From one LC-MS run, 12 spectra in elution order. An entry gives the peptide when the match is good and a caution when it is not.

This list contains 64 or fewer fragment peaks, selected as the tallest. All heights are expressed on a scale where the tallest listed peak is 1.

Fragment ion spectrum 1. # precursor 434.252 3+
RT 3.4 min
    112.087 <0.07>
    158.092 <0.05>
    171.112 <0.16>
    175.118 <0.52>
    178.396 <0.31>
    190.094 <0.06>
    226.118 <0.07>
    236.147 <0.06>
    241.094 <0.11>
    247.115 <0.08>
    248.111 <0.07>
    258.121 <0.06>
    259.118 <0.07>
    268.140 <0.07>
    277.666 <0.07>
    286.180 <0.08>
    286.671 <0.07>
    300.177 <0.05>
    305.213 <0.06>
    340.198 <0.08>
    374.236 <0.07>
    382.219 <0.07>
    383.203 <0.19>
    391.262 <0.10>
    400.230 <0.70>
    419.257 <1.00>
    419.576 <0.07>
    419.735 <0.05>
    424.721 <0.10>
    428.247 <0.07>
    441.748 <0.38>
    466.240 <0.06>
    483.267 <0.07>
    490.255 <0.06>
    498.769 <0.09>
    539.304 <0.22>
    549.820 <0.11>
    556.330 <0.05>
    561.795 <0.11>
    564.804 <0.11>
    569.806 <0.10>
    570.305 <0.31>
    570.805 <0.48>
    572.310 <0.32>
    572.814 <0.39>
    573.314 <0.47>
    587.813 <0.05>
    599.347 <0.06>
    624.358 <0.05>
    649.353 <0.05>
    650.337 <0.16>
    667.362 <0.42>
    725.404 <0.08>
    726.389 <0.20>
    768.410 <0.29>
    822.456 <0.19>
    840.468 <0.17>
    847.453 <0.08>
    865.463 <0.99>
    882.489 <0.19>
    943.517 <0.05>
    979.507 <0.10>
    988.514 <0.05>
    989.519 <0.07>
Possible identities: {"[TMTpro]-NPTQRPQR": 0.95}
Ions assigned: y1 175.12, y3 400.23, y4 556.33, y7 882.49, y7(2+) 441.75, b1 419.26, y1-17 158.09, y3-18 382.22, y3-17 383.20, y4-17 539.30, y5-17 667.36, y6-17 768.41, y7-17 865.46, b3-18 599.35, a1 391.26, precursor-18(3+) 428.25, int PQ 226.12, int PTQR 483.27, immonium R-17 112.09, whole tag 305.21

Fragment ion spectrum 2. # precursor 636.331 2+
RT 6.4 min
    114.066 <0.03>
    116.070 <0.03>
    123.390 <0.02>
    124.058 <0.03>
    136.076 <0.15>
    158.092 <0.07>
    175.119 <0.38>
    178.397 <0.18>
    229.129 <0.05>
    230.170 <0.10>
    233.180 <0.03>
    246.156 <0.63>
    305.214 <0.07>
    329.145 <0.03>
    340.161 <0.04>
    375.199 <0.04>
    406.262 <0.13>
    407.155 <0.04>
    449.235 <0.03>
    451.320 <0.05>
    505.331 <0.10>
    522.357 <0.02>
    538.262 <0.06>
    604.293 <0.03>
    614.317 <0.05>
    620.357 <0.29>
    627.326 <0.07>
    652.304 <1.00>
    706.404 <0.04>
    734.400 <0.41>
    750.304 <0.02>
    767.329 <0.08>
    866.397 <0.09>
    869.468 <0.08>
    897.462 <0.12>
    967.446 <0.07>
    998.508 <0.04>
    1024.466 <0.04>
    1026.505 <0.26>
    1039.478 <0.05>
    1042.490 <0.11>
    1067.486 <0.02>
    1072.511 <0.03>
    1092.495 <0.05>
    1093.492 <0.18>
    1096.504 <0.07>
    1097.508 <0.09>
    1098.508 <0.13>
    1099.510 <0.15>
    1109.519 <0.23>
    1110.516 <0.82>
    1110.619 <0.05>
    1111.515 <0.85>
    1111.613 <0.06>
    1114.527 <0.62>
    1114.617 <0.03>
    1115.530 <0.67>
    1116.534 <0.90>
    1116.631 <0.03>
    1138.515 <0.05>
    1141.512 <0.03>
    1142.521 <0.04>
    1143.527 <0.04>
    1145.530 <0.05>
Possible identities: {"[TMTpro]-TVDNYEAR": 0.99}
Ions assigned: y1 175.12, y2 246.16, y3 375.20, y4 538.26, y5 652.30, y6 767.33, y7 866.40, b1 406.26, b2 505.33, b3 620.36, b4 734.40, b5 897.46, b6 1026.51, y1-17 158.09, y2-17 229.13, y6-17 750.30, a4 706.40, a5 869.47, a6 998.51, precursor-18(2+) 627.33, int VDN 329.15, int NYE 407.16, immonium Y 136.08, whole tag 305.21

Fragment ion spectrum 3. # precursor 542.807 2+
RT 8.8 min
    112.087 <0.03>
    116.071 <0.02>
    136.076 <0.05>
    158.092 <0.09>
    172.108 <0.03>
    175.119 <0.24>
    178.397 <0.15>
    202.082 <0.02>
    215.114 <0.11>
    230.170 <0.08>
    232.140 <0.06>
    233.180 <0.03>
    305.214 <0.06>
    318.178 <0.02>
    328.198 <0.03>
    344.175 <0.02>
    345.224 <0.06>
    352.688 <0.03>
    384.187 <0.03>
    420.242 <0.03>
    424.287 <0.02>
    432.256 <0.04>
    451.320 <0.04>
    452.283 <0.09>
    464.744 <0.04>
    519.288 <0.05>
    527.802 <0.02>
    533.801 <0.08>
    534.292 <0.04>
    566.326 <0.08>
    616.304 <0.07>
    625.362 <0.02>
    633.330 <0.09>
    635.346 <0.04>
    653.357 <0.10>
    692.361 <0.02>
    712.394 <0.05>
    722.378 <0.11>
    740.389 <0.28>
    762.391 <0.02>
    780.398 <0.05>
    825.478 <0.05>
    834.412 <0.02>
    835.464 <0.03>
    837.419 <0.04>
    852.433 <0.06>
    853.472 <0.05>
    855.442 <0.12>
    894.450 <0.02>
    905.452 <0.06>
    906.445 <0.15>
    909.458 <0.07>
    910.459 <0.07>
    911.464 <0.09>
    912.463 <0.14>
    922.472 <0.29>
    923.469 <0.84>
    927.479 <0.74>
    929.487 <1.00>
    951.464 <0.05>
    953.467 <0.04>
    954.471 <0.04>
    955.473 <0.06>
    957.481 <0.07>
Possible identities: {"[TMTpro]-FNSSIGR": 0.99}
Ions assigned: y1 175.12, y2 232.14, y3 345.22, y4 432.26, y5 519.29, y6 633.33, b1 452.28, b2 566.33, b3 653.36, b4 740.39, b5 853.47, y1-17 158.09, y2-17 215.11, y3-17 328.20, y6-17 616.30, b3-18 635.35, b4-18 722.38, b5-18 835.46, a1 424.29, a3 625.36, a4 712.39, a5 825.48, precursor-18(2+) 533.80, precursor-17(2+) 534.29, immonium R-17 112.09, whole tag 305.21

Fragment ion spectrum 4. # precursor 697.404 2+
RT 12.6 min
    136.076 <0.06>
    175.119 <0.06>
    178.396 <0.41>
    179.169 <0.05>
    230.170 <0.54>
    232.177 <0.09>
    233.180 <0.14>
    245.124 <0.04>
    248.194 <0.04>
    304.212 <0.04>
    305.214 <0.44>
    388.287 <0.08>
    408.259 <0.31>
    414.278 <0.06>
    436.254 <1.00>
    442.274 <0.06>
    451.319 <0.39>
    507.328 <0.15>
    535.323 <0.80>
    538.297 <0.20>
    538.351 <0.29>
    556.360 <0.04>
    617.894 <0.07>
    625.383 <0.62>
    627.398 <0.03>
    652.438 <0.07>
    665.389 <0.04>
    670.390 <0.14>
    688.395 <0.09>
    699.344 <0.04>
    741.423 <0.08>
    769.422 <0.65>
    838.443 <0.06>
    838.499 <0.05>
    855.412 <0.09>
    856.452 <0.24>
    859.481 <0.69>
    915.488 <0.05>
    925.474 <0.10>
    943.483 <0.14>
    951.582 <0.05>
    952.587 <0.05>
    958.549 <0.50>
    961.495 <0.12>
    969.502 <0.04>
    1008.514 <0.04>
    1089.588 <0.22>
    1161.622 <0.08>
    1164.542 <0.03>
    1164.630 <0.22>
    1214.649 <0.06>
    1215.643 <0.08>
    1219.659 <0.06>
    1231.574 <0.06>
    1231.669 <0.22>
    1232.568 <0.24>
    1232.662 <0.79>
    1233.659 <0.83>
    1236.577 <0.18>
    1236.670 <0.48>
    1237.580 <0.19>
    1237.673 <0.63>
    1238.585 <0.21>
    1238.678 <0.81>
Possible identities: {"[TMTpro]-MVYASSK[TMTpro]": 0.95}
Ions assigned: y1 451.32, y2 538.35, y3 625.38, y5 859.48, y6 958.55, b1 436.25, b2 535.32, b4 769.42, b5 856.45, b6 943.48, b5-18 838.44, b6-18 925.47, a1 408.26, a2 507.33, a3 670.39, a4 741.42, a6 915.49, precursor-18(2+) 688.40, immonium Y 136.08, whole tag 305.21

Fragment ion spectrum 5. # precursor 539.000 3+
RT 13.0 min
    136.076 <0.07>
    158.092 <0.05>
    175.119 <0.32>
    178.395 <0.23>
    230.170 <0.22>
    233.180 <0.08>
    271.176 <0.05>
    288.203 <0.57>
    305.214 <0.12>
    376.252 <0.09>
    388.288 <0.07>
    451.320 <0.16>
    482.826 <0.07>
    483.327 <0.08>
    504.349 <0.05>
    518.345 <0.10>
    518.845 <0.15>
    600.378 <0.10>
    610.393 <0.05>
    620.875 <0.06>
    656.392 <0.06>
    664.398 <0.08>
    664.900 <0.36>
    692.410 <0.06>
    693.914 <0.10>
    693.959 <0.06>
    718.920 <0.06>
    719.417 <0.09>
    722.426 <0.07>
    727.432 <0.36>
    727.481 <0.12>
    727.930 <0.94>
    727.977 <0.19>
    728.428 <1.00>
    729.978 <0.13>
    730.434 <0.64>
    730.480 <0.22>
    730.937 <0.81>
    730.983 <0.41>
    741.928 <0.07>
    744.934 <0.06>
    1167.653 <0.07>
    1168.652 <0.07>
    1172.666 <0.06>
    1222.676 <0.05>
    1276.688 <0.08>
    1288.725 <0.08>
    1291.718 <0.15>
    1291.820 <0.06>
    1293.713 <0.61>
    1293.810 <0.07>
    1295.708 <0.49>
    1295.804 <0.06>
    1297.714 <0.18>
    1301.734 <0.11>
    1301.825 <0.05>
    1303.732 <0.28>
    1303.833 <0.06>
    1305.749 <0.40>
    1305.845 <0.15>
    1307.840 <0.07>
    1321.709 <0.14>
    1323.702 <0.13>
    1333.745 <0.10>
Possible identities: {"[TMTpro]-AGVK[TMTpro]AYELR": 0.90}
Ions assigned: y1 175.12, y2 288.20, b1 376.25, b4(2+) 482.83, b5(2+) 518.35, b7(2+) 664.40, y1-17 158.09, y2-17 271.18, a3 504.35, immonium Y 136.08, whole tag 305.21

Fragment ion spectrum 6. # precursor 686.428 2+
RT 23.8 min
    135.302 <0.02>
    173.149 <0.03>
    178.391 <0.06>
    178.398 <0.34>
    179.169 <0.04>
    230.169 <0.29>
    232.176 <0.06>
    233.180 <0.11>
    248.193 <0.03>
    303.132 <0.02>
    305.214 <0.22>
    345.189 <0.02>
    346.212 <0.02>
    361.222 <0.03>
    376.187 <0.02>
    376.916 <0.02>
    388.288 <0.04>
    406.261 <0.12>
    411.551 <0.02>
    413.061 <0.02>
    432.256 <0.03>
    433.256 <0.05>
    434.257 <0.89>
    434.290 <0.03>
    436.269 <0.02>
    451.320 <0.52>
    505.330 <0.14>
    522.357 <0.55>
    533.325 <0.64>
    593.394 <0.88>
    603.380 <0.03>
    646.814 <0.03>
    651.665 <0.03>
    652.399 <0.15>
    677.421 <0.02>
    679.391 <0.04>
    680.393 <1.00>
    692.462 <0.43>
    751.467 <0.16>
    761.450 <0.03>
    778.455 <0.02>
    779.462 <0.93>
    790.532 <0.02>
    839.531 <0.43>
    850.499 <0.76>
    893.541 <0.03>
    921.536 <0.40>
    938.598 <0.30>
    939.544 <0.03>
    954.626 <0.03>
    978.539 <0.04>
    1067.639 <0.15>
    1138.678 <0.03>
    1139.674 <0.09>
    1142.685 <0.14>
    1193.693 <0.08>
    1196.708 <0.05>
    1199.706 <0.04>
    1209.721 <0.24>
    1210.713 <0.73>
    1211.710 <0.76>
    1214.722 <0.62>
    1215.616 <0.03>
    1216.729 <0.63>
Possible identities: {"[TMTpro]-EVFVAAK[TMTpro]": 0.99}
Ions assigned: y1 451.32, y2 522.36, y3 593.39, y4 692.46, y5 839.53, y6 938.60, b1 434.26, b2 533.33, b3 680.39, b4 779.46, b5 850.50, b6 921.54, y1-17 434.29, b4-18 761.45, a1 406.26, a2 505.33, a3 652.40, a4 751.47, a6 893.54, precursor-18(2+) 677.42, int VFV 346.21, whole tag 305.21

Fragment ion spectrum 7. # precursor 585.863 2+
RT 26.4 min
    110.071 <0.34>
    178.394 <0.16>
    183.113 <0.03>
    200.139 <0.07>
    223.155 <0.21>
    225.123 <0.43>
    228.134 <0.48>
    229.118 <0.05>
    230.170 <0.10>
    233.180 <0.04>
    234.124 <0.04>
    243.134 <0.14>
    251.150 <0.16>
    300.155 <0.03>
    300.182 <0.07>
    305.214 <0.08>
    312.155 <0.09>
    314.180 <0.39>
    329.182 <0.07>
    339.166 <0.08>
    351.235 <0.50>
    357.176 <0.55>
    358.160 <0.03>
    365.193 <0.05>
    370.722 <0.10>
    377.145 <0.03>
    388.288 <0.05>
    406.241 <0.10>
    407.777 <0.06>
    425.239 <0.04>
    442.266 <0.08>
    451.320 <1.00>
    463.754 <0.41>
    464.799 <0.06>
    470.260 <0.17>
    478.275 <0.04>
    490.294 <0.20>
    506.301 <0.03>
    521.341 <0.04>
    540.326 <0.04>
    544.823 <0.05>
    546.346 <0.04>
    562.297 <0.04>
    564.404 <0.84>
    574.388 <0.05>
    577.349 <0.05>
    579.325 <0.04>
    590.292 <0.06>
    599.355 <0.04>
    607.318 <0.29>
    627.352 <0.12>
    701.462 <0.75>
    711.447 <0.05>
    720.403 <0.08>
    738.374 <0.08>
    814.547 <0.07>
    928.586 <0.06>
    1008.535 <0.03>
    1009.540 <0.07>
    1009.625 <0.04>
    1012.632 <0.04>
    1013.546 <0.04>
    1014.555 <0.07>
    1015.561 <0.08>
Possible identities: {"[Acetyl]-SLNIHIK[TMTpro]": 0.99}
Ions assigned: y1 451.32, y2 564.40, y3 701.46, y4 814.55, y4(2+) 407.78, y5 928.59, y5(2+) 464.80, y6(2+) 521.34, b2 243.13, b3 357.18, b4 470.26, b5 607.32, b6 720.40, b2-18 225.12, b3-18 339.17, b5-17 590.29, a3 329.18, a4 442.27, a5 579.33, precursor-17(2+) 577.35, int LN-28 200.14, int IH-28 223.16, int LN 228.13, int IH 251.15, int NIH 365.19, int LNIH 478.28, immonium H 110.07, whole tag 305.21

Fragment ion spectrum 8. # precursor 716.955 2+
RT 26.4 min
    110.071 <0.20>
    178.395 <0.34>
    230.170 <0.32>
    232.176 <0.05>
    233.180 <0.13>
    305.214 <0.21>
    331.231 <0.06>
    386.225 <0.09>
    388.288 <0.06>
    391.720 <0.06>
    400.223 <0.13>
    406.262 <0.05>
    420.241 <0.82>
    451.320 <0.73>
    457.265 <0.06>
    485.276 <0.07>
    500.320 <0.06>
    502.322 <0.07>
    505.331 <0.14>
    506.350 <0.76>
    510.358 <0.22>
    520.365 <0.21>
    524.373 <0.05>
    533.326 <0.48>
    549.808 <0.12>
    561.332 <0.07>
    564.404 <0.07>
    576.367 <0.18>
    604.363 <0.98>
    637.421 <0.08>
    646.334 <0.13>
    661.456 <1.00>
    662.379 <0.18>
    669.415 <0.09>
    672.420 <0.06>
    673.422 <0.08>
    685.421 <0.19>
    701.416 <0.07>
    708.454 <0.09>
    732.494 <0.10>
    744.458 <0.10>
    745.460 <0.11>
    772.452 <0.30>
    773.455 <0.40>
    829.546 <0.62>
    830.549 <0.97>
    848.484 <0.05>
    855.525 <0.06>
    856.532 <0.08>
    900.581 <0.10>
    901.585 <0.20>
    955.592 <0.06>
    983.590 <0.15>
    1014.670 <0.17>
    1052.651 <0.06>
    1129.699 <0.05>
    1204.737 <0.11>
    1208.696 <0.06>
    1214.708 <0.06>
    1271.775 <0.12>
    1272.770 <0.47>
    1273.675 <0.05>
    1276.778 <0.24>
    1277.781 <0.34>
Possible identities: {"[TMTpro]-DLAPAPLK[TMTpro]": 0.99}
Ions assigned: y1 451.32, y2 564.40, y3 661.46, y4 732.49, y5 829.55, y6 900.58, b1 420.24, b2 533.33, b3 604.36, b4 701.42, b5 772.45, a2 505.33, a3 576.37, a4 673.42, a5 744.46, whole tag 305.21

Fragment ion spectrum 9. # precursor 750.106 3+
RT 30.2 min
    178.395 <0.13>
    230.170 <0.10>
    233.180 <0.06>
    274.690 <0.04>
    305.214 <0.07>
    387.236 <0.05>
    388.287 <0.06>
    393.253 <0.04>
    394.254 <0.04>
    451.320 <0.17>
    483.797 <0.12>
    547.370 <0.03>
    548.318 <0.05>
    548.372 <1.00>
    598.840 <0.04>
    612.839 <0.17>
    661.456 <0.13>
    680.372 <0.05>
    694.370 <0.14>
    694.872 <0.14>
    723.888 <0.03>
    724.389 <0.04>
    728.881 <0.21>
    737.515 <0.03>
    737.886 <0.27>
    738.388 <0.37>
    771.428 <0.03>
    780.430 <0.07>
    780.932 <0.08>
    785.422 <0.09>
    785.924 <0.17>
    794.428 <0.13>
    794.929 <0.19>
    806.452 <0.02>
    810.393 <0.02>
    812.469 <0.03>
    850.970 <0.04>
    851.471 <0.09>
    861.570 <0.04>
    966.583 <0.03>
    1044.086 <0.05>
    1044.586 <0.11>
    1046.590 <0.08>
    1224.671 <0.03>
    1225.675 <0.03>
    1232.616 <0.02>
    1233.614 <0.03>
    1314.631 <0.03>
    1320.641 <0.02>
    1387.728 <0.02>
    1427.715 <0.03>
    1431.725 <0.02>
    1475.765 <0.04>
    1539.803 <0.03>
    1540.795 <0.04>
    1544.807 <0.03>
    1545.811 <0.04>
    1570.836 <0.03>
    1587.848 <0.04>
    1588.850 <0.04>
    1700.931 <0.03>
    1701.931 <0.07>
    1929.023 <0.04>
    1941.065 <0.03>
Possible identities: {"[TMTpro]-K[TMTpro]NDEEYSLLPK[TMTpro]": 0.99}
Ions assigned: y1 451.32, y2 548.37, y2(2+) 274.69, y3 661.46, y5 861.57, b1 737.52, b3 966.58, b3(2+) 483.80, b4(2+) 548.32, b5 1224.67, b5(2+) 612.84, b6 1387.73, b6(2+) 694.37, b7(2+) 737.89, b8 1587.85, b8(2+) 794.43, b9 1700.93, b9(2+) 850.97, b7-18(2+) 728.88, b8-17 1570.84, b8-18(2+) 785.42, whole tag 305.21, b6(2+) M+1 694.87, b7(2+) M+1 738.39, b8-18(2+) M+1 785.92, b8(2+) M+1 794.93, b5 M+1 1225.68, b8 M+1 1588.85

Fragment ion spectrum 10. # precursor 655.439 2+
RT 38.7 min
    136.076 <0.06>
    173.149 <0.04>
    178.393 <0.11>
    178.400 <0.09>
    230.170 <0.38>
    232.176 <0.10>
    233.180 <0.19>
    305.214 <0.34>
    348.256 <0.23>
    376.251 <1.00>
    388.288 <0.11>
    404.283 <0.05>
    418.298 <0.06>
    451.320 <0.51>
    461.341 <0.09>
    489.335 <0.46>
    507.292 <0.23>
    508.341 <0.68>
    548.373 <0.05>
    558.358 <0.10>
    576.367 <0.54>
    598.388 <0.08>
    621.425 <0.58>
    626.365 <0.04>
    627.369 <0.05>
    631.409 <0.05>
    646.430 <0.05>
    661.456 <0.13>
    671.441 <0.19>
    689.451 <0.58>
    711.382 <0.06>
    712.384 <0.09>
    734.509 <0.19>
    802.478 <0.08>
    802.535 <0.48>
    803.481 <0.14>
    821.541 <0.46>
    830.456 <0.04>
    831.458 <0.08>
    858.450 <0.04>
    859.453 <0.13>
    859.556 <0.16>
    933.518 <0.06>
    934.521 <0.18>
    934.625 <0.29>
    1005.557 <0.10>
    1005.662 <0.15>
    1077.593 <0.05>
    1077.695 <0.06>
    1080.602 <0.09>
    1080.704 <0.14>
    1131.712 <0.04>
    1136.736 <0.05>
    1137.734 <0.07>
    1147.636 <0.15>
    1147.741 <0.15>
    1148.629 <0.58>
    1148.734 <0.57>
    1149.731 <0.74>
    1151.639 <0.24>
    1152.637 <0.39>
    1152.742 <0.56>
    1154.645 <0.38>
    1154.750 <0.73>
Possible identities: {"[TMTpro]-LASLGLK[TMTpro]": 0.65, "[TMTpro]-LASLLGK[TMTpro]": 0.25}
The peaks leave doubt about the order of one residue pair.
Ions assigned (best match): y1 451.32, y3 621.43, y4 734.51, y5 821.54, b1 418.30, b2 489.34, b3 576.37, b4 689.45, b6 859.56, b3-18 558.36, b4-18 671.44, a2 461.34, a3 548.37, a4 661.46, precursor-18(2+) 646.43, whole tag 305.21

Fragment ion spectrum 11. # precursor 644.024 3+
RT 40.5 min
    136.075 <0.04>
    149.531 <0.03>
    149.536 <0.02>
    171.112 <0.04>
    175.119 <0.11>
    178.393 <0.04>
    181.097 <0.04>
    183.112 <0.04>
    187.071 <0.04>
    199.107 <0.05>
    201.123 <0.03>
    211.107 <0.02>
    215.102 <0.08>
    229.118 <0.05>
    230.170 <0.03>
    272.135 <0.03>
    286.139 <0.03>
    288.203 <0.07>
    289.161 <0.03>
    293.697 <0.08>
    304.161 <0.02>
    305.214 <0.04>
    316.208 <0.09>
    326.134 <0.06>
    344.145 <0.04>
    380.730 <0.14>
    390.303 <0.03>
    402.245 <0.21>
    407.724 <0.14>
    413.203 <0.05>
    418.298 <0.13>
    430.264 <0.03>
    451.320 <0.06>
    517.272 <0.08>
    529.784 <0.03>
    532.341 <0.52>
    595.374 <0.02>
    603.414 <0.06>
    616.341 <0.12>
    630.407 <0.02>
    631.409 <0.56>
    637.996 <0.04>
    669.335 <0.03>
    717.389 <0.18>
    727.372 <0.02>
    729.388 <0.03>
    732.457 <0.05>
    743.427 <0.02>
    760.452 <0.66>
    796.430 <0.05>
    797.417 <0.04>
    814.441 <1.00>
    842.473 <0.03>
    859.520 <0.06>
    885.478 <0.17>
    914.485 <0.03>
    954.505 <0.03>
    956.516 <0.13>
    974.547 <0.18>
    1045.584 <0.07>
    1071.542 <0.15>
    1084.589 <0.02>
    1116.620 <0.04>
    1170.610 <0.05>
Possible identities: {"[TMTpro]-LNVEVDAAPTVDLNR": 0.99}
Ions assigned: y1 175.12, y2 289.16, y3 402.25, y4 517.27, y5 616.34, y6 717.39, y7 814.44, y7(2+) 407.72, y8 885.48, y9 956.52, y10 1071.54, y11 1170.61, b1 418.30, b2 532.34, b3 631.41, b4 760.45, b5 859.52, b6 974.55, b7 1045.58, b8 1116.62, y2-17 272.14, y7-18 796.43, y7-17 797.42, b4-17 743.43, a1 390.30, a3 603.41, a4 732.46, int PT-28 171.11, int PT-18 181.10, int TV-18 183.11, int DA 187.07, int PT 199.11, int TV 201.12, int VE-18 211.11, int VD 215.10, int VE 229.12, int VDA 286.14, int EVD-18 326.13, int EVD 344.15, int PTVD 413.20, whole tag 305.21

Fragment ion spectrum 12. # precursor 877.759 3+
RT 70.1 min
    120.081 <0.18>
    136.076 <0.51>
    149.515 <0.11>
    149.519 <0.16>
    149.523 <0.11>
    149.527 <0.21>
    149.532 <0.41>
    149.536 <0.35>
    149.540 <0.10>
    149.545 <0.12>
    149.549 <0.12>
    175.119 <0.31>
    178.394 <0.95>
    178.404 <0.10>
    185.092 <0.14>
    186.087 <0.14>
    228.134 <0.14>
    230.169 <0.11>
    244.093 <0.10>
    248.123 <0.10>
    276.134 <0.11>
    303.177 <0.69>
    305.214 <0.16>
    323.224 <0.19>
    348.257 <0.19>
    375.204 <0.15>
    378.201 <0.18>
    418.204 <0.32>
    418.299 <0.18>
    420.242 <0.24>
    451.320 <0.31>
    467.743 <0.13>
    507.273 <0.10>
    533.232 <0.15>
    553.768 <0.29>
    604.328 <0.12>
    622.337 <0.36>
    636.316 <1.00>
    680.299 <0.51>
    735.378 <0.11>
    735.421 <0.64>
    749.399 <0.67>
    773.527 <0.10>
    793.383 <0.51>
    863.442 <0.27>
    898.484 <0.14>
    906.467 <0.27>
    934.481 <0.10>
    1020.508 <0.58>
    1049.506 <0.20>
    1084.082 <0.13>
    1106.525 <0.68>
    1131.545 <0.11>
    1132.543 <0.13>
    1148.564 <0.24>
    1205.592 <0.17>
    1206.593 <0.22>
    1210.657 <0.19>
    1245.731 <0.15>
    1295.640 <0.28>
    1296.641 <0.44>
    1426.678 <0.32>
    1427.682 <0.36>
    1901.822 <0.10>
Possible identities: {"[TMTpro]-DSEINADGVMFQNIIFDDGAR": 0.99}
Ions assigned: y1 175.12, y3 303.18, y4 418.20, y5 533.23, y6 680.30, y7 793.38, y8 906.47, y9 1020.51, y10 1148.56, y11 1295.64, y12 1426.68, b1 420.24, b2 507.27, b3 636.32, b4 749.40, b5 863.44, b6 934.48, b7 1049.51, b8 1106.53, b9 1205.59, y10-17 1131.55, int NA 186.09, int IN 228.13, int ADG 244.09, int FQ 276.13, immonium F 120.08, whole tag 305.21, y10-17 M+1 1132.54, b9 M+1 1206.59, y11 M+1 1296.64, y12 M+1 1427.68

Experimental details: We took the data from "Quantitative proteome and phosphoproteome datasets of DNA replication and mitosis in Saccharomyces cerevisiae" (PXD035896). The sample was sourced from Saccharomyces cerevisiae. The study profiles proteome and phosphoproteome changes during S-phase progression and mitotic arrest in budding yeast. Triplicate cultures were synchronized in G1 with alpha factor and released into fresh medium (harvested at 30 and 40 min, early and late S-phase) or into nocodazole (harvested at 90 min, mitotic arrest). Samples were multiplexed with TMT isobaric tags. Sample details: strain: W303; material: cells; genotype: wild type; medium: YEPD (yeast extract, peptone, glucose); method: TMT isobaric labelling. Digestion: trypsin. Acquired with HCD fragmentation.